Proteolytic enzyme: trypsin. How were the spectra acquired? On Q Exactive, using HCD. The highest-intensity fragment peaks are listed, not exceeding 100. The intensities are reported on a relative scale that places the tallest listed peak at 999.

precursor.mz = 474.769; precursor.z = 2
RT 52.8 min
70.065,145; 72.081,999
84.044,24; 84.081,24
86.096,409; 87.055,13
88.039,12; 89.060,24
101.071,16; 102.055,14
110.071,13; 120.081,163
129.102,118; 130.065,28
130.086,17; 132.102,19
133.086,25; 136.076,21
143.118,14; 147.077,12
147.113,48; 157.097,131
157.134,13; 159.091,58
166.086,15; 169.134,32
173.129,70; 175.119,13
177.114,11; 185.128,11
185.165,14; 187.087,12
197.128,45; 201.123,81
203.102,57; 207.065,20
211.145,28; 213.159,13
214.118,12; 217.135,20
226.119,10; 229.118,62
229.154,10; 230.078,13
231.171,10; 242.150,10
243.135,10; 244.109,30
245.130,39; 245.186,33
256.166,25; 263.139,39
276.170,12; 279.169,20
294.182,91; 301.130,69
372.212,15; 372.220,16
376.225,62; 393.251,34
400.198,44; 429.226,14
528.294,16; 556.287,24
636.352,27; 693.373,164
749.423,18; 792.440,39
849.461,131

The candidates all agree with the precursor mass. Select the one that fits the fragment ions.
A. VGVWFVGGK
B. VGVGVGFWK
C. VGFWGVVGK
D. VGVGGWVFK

(D)

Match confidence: confident, 99%
Assigned peaks: 72.081: V immonium; 84.081: K-NH3 immonium; 120.081: F immonium; 129.102: a2; 130.086: y1-NH3; 147.113: y1; 157.097: b2; 159.091: W immonium; 214.118: internal-GVG; 244.109: internal-GW; 256.166: b3; 276.170: y2-H2O; 294.182: y2; 301.130: internal-GGW; 376.225: y3-NH3; 393.251: y3; 400.198: internal-VGGW; 528.294: a6; 556.287: b6; 636.352: y5; 693.373: y6; 792.440: y7; 849.461: y8